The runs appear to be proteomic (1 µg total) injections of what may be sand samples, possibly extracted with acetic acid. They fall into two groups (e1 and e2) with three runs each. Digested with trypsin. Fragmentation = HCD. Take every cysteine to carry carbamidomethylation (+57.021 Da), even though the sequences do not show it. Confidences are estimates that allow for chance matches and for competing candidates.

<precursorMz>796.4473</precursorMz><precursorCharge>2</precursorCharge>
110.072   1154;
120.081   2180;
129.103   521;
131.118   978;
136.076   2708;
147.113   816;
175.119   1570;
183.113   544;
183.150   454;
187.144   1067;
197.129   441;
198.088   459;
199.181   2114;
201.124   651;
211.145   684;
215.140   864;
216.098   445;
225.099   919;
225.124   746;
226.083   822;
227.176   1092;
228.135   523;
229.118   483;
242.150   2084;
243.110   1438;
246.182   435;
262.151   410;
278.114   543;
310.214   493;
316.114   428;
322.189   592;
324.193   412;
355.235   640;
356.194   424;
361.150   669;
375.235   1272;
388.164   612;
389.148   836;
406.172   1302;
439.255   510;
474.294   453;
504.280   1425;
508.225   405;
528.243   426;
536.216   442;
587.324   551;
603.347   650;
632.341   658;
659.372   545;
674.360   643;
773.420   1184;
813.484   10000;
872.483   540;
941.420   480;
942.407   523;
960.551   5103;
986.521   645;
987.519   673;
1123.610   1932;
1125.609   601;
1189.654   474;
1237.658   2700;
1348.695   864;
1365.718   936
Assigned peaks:
  120.08 F immonium
  136.08 Y immonium
  175.12 y1
  183.11 internal LS-H2O
  183.15 internal PL-CO
  199.18 a2
  201.12 internal LS
  211.15 internal PL
  227.18 b2
  229.12 internal VE
  243.11 internal QN
  262.15 y2
  278.11 internal NY
  310.21 internal PLV
  355.24 b3
  356.19 internal LQN
  375.24 y3
  406.17 internal QNY
  439.26 internal PLVE
  504.28 y4
  603.35 y5
  632.34 b5
  674.36 y11-H2O++
  813.48 y7
  960.55 y8
  1123.61 y9
  1237.66 y10
  1348.70 y11-NH3
  1365.72 y11
Call: LLQNYFPLVELSR, probability 99%
Mods: none
Intensity explained: 65%
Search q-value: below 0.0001
Observed mass: 1590.880 Da
Stretches of unproven order: P7-L8
Probably mixed in: LQESEVHSIYTLNVNGQEVVK, 3+, precursor 796.08. Ions: y1 147.11, b2 242.15, y2 246.18, y4 474.29, y6 659.37, y7 773.42, y8 872.48, y9 986.52